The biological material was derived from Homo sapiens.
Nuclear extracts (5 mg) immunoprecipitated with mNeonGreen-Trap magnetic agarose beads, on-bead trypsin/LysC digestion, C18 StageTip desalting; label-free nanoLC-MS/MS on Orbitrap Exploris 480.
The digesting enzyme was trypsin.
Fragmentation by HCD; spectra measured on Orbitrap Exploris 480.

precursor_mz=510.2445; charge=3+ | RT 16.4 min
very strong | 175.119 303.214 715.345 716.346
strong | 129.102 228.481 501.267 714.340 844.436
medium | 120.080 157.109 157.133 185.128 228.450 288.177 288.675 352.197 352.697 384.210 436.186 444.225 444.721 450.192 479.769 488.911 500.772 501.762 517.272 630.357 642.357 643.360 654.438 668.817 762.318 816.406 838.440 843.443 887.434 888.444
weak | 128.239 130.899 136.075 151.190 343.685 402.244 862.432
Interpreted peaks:
- y1, 175.119
- y5, 630.357
- y4, 517.272
- prec-CH4SO^3, 488.911
- y7, 838.440
- y6^2, 384.210
- b8^2, 450.192
- y1-H2O, 157.109
- b7, 762.318
- y3, 402.244
Ranked matches:
* KGNM[Oxidation]DEAHIDQVR [99%]
Modifications: oxidation on M4; Elemental formula: C61H101N21O23S; Monoisotopic mass: 1527.7100 Da; Precursor error: +1.1 ppm; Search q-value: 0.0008; Species: Homo sapiens; Order not fixed by the main ion series: K1-E6, Q11-V12